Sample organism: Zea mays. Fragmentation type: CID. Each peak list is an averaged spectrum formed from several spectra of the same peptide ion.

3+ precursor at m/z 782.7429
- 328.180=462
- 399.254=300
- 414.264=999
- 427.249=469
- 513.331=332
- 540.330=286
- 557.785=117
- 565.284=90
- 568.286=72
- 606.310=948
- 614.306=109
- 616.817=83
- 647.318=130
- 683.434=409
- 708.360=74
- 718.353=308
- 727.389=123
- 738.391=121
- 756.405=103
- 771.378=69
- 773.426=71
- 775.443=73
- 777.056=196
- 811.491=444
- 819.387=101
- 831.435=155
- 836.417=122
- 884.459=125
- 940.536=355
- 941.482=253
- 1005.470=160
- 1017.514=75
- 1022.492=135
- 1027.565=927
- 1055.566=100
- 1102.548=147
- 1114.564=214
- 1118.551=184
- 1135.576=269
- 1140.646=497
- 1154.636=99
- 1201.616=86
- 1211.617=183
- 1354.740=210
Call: QLTEVHGAWLPPWLATHYAR
Confidence: high
Formula: C111H160N30O27 | Monoisotopic mass: 2345.2069 Da | Share of listed intensity explained: 33% | Bond coverage: 9 of 19 | Order not fixed by the main ion series: Q1-H6, G7-A8, T16-R20
Explained peaks:
* 557.785 = y9++
* 568.286 = b10++
* 606.310 = y10++
* 616.817 = b11++
* 647.318 = y5
* 708.360 = b6
* 718.353 = y6
* 777.056 = parent-NH3+++
* 819.387 = b8-NH3
* 831.435 = y7
* 836.417 = b8
* 1005.470 = b9-NH3
* 1017.514 = y8
* 1022.492 = b9
* 1114.564 = y9
* 1118.551 = b10-NH3
* 1135.576 = b10
* 1211.617 = y10